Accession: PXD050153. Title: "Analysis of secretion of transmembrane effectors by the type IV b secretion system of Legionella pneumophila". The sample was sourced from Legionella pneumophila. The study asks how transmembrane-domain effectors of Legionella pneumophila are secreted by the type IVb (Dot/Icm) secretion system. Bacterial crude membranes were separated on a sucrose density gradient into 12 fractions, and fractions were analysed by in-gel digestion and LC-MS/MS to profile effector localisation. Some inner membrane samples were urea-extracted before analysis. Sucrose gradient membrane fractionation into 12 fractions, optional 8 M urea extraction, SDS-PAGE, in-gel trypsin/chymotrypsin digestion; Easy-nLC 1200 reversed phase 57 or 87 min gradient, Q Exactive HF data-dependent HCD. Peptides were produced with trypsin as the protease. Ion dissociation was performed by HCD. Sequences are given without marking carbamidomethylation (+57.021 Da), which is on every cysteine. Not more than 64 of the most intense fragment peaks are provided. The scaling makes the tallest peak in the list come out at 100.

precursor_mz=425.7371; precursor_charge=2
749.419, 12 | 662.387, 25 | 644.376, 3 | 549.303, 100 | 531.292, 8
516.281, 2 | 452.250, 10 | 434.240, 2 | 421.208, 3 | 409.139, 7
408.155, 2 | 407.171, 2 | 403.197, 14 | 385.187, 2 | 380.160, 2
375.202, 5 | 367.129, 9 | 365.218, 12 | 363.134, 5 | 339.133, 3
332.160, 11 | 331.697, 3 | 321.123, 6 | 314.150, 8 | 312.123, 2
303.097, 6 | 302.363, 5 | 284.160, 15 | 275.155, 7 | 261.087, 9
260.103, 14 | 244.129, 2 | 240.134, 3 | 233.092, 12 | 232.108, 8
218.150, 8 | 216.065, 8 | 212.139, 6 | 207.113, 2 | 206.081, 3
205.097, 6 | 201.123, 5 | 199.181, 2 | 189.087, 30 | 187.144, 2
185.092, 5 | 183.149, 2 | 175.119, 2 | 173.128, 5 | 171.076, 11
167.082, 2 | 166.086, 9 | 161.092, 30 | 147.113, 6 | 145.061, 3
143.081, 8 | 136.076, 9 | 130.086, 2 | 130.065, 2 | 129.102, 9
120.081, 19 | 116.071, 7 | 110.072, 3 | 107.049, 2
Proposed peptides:
#1 TSLPSFAK (99%)
Formula: C39H63N9O12
Calculated mass: 849.4596 Da
Explained intensity: 65%
Bond coverage: 7 of 7
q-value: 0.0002
Measured neutral mass: 849.460 Da
Specificity: one end was not made by the enzyme
Order not fixed by the main ion series: none
Ion assignments:
m/z 120.081: F immonium
m/z 129.102: y1-H2O
m/z 130.086: y1-NH3
m/z 147.113: y1
m/z 161.092: a2
m/z 167.082: int PS-H2O
m/z 171.076: b2-H2O
m/z 185.092: int PS
m/z 189.087: b2
m/z 201.123: y2-NH3
m/z 218.150: y2
m/z 275.155: y5(2+)
m/z 284.160: b3-H2O
m/z 314.150: int PSF-H2O
m/z 331.697: y6(2+)
m/z 332.160: int PSF
m/z 365.218: y3
m/z 403.197: int PSFA
m/z 434.240: y4-H2O
m/z 452.250: y4
m/z 531.292: y5-H2O
m/z 549.303: y5
m/z 644.376: y6-H2O
m/z 662.387: y6
m/z 749.419: y7